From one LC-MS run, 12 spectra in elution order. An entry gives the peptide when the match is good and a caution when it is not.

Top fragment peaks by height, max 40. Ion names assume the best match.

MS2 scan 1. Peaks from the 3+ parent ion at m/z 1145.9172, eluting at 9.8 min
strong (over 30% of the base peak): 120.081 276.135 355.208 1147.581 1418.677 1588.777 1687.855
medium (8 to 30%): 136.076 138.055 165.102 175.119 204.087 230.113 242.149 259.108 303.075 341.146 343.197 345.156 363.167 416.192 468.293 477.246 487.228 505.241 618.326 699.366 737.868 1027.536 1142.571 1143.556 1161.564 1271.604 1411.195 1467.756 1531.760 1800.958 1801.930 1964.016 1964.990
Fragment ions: 355.208 is y3 +HAK | 468.293 is y4 +I | 699.366 is y6 +C(+57.02)A | 1027.536 is y9 +TNL | 1142.571 is y10 +D | 1271.604 is y11 +E | 1418.677 is y12 +F | 1531.760 is y13 +L | 1588.777 is y14 +G | 1687.855 is y15 +V | 1800.958 is y16 +L | 1964.016 is y17 +Y | 1147.581 is b21++ | 242.149 is int LQ | 120.081 is F immonium | 136.076 is Y immonium
Ranking:
1. QSSAVMALQEAREAYLVGLFEDTNLC(+57.02)AIHAK: 90%
Modifications: carbamidomethylation on C26 | Taxon: Homo sapiens | Measured neutral mass: 3434.730 Da | Specificity: one end was not made by the enzyme | Residues whose order the peaks leave open: Q1-A14, T23-L25, C26-A27, H29-K31

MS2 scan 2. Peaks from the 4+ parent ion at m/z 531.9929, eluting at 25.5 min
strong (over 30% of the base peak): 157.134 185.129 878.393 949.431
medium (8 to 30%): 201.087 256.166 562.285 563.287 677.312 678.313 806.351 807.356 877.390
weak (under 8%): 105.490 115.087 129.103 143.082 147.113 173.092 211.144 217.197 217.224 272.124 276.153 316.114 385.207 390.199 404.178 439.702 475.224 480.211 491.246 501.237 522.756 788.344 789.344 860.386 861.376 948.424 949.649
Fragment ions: nothing assigned
Ranking: unidentified
Measured neutral mass: 2123.942 Da

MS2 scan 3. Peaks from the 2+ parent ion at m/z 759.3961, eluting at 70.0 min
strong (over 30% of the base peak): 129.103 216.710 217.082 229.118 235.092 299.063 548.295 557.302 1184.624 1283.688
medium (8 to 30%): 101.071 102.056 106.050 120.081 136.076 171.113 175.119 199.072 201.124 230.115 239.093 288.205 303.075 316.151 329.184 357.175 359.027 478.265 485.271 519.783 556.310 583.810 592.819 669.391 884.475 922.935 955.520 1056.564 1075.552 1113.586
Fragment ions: 106.050 is y1 +S | 235.092 is y2 +E | 329.184 is b3 +KAE | 485.271 is b5 +GV | 556.310 is b6 +A | 669.391 is b7 +L | 884.475 is b9 +TN | 955.520 is b10 +A | 478.265 is b10++ | 1056.564 is b11 +T | 1113.586 is b12 +G | 557.302 is b12++ | 1184.624 is b13 +A | 592.819 is b13++ | 1283.688 is b14 +V | 217.082 is y2-H2O | 316.151 is y3-H2O | 519.783 is b11-H2O++ | 548.295 is b12-H2O++ | 583.810 is b13-H2O++ | 171.113 is int VA | 201.124 is int VE-CO | 229.118 is int VE | 230.115 is int ATG | 357.175 is int AEGV | 102.056 is E immonium
Ranking:
1. KAEGVALTNATGAVES: 99%
Modifications: none | Taxon: Homo sapiens | Measured neutral mass: 1516.778 Da | Specificity: one end was not made by the enzyme | Residues whose order the peaks leave open: K1-E3, G4-V5, T8-N9

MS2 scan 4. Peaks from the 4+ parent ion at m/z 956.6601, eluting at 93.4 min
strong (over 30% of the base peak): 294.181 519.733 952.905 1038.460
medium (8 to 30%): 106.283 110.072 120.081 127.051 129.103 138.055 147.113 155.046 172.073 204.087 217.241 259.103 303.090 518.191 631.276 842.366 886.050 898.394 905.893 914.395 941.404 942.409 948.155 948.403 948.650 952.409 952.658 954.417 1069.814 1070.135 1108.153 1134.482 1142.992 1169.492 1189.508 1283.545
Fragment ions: 147.113 is y1 +K | 294.181 is y2 +F | 941.404 is y8 | 1038.460 is y9 +P | 519.733 is y9++ | 1169.492 is y10 +M | 1283.545 is y11 +N | 1069.814 is y27+++ | 1108.153 is y28+++ +D | 942.409 is y32++++ | 172.073 is b2 +GN | 259.103 is b3 +S | 905.893 is b16++ | 1134.482 is b30+++ | 129.103 is y1-H2O | 155.046 is b2-NH3 | 952.409 is parent-NH3++++ | 110.072 is H immonium | 120.081 is F immonium | 952.658 is parent-NH3++++ 13C | 952.905 is parent-NH3++++ 13C2
Ranking:
1. GNSDQDSFLHEN(+0.98)SLHQEESQKENMPC(+57.02)GETAEFK: 50%
2. GNSDQ(+0.98)DSFLHENSLHQEESQKENMPC(+57.02)GETAEFK: 10%
3. GNSDQDSFLHENSLHQ(+0.98)EESQKENMPC(+57.02)GETAEFK: 10%
Measured neutral mass: 3822.611 Da

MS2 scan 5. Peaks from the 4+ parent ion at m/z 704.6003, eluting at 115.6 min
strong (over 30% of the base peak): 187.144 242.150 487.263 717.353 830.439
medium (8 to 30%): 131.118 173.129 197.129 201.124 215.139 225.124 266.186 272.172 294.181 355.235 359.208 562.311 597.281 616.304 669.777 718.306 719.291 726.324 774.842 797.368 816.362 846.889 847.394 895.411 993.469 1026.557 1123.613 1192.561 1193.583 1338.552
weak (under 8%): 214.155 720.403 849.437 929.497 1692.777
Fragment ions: 272.172 is y2 +PR | 359.208 is y3 +S | 487.263 is y4 +Q | 616.304 is y5 +E | 717.353 is y6 +T | 830.439 is y7 +I | 929.497 is y8 +V | 1026.557 is y9 +P | 1123.613 is y10 +P | 562.311 is y10++ | 242.150 is b2 +IQ | 355.235 is b3 +I | 1692.777 is b14 | 846.889 is b14++ | 895.411 is b15++ +P | 597.281 is b15+++ | 993.469 is b17++ +PV | 225.124 is b2-NH3 | 214.155 is a2 | 187.144 is int IT-CO | 197.129 is int PV | 215.139 is int IT | 294.181 is int PPV | 847.394 is b14++ 13C
Ranking:
1. IQIPEEYEGHHVMEPPVITEQSPR: 90%
Modifications: none | Taxon: Homo sapiens | Measured neutral mass: 2814.372 Da | Specificity: one end was not made by the enzyme | Residues whose order the peaks leave open: I1-Q2, P4-E14, P23-R24

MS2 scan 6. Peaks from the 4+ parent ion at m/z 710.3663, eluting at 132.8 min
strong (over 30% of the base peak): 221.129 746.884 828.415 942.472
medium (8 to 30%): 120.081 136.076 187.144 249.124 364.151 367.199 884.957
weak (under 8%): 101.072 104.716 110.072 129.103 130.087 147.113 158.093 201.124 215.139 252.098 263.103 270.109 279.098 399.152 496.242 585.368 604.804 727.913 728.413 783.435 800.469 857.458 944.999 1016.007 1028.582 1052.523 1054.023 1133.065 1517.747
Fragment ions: 147.113 is y1 +K | 944.999 is y16++ | 215.139 is b2 +LT | 129.103 is y1-H2O | 130.087 is y1-NH3 | 187.144 is a2 | 110.072 is H immonium | 120.081 is F immonium
Ranking:
1. LTFTIGT(-18.01)SM(+15.99)TTGRPNVITWNDIHHK: 10%
2. LTFT(-18.01)IGTSM(+15.99)TTGRPNVITWNDIHHK: 10%
3. LTFTIGTS(-18.01)M(+15.99)TTGRPNVITWNDIHHK: 5%
Measured neutral mass: 2837.436 Da

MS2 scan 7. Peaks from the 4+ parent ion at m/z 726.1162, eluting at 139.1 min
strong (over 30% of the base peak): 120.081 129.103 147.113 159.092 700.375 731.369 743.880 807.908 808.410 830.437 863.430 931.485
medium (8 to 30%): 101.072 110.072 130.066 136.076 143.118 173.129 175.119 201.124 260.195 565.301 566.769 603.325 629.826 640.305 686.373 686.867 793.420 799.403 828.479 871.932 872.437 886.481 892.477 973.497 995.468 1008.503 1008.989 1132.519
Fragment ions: 175.119 is y1 +R | 603.325 is y5 | 700.375 is y6 +P | 828.479 is y7 +K | 565.301 is y10++ +DSV | 629.826 is y11++ +E | 686.373 is y12++ +L | 743.880 is y13++ +D | 807.908 is y14++ +Q | 871.932 is y15++ +Q | 1008.503 is y17++ +SW | 886.481 is b8 | 973.497 is b9 +S | 799.403 is y14-NH3++ | 863.430 is y15-NH3++ | 101.072 is Q immonium | 120.081 is F immonium | 159.092 is W immonium | 808.410 is y14++ 13C | 872.437 is y15++ 13C
Ranking:
1. LPGDKEFVSWQQDLEDSVKPTQQAR: 99%
Modifications: none | Taxon: Homo sapiens | Measured neutral mass: 2900.436 Da | Residues whose order the peaks leave open: L1-V8, D16-V18, T21-A24

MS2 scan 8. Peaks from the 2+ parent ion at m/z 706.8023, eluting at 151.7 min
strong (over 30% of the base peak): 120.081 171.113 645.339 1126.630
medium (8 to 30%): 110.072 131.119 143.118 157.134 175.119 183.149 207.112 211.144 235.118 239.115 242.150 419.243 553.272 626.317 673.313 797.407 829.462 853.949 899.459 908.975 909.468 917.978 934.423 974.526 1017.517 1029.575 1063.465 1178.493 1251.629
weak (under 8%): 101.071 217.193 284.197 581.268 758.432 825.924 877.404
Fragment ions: 175.119 is y1 +R | 673.313 is y5 | 877.404 is y7 +GF | 934.423 is y8 +G | 1063.465 is y9 +E | 1178.493 is y10 +D | 207.112 is a2 | 120.081 is F immonium
Ranking:
1. FSDEGGFTCFFR: 98%
Modifications: none | Taxon: Homo sapiens | Measured neutral mass: 1411.590 Da | Residues whose order the peaks leave open: F1-S2, G6-F7, T8-F11

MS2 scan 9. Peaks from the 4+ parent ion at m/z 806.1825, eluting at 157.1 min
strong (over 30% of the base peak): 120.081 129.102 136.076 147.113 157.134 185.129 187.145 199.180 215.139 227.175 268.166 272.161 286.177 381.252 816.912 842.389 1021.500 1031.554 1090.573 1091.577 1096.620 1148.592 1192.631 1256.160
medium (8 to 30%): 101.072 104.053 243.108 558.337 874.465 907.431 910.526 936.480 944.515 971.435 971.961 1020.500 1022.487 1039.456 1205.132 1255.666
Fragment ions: 558.337 is y5 | 944.515 is y9 | 1031.554 is y10 +S | 1096.620 is y20++ | 1205.132 is y22++ +NC | 1255.666 is y23++ +T | 185.129 is b2 +AI | 286.177 is b3 +T | 268.166 is b3-H2O | 381.252 is b4-H2O | 157.134 is a2 | 101.072 is Q immonium | 104.053 is M immonium | 136.076 is Y immonium | 1256.160 is y23++ 13C
Ranking:
1. AITIANQTNCPLYITKVMSKSSAEVIAQAR: 90%
Modifications: none | Taxon: Homo sapiens | Measured neutral mass: 3220.701 Da | Residues whose order the peaks leave open: A1-I2, I4-Q7, N9-C10, P11-K20, S22-V25, I26-R30

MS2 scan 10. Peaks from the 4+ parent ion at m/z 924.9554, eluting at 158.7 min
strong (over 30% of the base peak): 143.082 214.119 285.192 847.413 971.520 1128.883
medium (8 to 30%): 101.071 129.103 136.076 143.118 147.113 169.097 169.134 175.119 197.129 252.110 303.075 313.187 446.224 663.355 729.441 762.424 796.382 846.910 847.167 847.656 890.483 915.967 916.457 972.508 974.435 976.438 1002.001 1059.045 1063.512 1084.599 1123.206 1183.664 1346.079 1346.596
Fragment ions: 147.113 is y1 +K | 1063.512 is y27+++ | 1128.883 is y29+++ +PV | 143.082 is b2 +AA | 214.119 is b3 +A | 313.187 is b4 +V | 129.103 is y1-H2O | 846.910 is y15-NH3++ | 285.192 is a4 | 101.071 is Q immonium
Ranking:
1. AAAVPVEFQEHHLSEVQN(+0.98)MASEEKLEQVLSSMK: 35%
2. AAAVPVEFQEHHLSEVQ(+0.98)NMASEEKLEQVLSSMK: 5%
3. AAAVPVEFQEHHLSEVQNMASEEKLEQ(+0.98)VLSSMK: 5%
4. AAAVPVEFQ(+0.98)EHHLSEVQNMASEEKLEQVLSSMK: 5%
Measured neutral mass: 3695.792 Da

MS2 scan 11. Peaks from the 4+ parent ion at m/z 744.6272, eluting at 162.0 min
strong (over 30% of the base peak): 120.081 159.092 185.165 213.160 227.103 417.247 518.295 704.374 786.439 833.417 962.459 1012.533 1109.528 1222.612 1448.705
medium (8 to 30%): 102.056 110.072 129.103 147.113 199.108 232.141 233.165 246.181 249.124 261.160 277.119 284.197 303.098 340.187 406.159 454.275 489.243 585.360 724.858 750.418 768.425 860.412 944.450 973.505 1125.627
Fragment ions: 147.113 is y1 +K | 1012.533 is y8 | 1125.627 is y9 +L | 962.459 is b8 | 129.103 is y1-H2O | 944.450 is b8-H2O | 102.056 is E immonium | 110.072 is H immonium
Ranking:
1. DENPKQHIPLEEYAAN(+0.98)LKSM(+15.99)VQYLK: 45%
Measured neutral mass: 2974.480 Da

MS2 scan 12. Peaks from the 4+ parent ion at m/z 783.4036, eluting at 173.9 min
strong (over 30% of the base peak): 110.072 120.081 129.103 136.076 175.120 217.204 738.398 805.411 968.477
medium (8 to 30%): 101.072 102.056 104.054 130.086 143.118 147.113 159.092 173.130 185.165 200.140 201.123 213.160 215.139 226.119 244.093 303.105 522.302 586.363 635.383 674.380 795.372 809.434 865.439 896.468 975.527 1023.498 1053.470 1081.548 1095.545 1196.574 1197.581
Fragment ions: 175.120 is y1 +R | 522.302 is y4 +AYI | 635.383 is y5 +I | 738.398 is y6 +C | 809.434 is y7 +A | 896.468 is y8 +S | 1197.581 is y11 +GDE | 865.439 is b8 | 102.056 is E immonium | 104.054 is M immonium | 110.072 is H immonium | 136.076 is Y immonium
Ranking:
1. NSKPVHTTILNPHIHLMGDESACIAYIR: 90%
Modifications: none | Taxon: Homo sapiens | Measured neutral mass: 3129.585 Da | Residues whose order the peaks leave open: N1-T8, I9-M17, G18-E20, A25-I27

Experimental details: The sample material stems from Homo sapiens. Conditions of this sample: material: brain tissue; clinical group: idiopathic Parkinson's disease. The peptides come from proteins digested with trypsin. Measured on Q Exactive HF (HCD).